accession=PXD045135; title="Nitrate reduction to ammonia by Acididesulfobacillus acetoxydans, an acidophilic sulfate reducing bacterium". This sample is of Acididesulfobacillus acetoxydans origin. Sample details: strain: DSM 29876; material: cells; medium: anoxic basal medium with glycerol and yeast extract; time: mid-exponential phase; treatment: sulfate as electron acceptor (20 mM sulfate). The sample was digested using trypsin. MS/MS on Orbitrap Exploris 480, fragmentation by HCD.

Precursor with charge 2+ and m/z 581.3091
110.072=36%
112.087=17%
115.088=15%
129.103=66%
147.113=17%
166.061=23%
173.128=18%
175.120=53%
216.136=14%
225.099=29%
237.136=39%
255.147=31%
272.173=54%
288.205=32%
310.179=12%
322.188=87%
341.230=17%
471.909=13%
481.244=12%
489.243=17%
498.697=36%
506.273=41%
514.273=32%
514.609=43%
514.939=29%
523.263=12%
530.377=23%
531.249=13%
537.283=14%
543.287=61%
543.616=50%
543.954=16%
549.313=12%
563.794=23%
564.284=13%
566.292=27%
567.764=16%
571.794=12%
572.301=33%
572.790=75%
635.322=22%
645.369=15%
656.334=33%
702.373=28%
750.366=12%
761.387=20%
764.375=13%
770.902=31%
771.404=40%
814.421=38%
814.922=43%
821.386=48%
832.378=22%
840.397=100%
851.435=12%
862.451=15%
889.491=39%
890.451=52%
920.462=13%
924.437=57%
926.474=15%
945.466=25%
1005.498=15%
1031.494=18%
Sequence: LARGEEFSPR
Estimated probability: 99%
Not ruled out: none
PTMs: none
Molecular formula: C50H80N16O16
Calculated monoisotopic mass: 1160.5938 Da
Cleavages seen: 6 of 9
Organism: Acididesulfobacillus acetoxydans
Neutral mass: 1160.604 Da
Order not shown by the fragments: L1-A2, G4-E5, F7-S8
What each peak is:
112.087 Imm-R-NH3
175.120 y1
255.147 y2-NH3
272.173 y2
341.230 b3
489.243 y8²⁺
506.273 y4
572.301 p-H2O²⁺
572.790 p-NH3²⁺
635.322 y5
656.334 b6
821.386 y7
862.451 a8
890.451 b8
1031.494 y9-NH3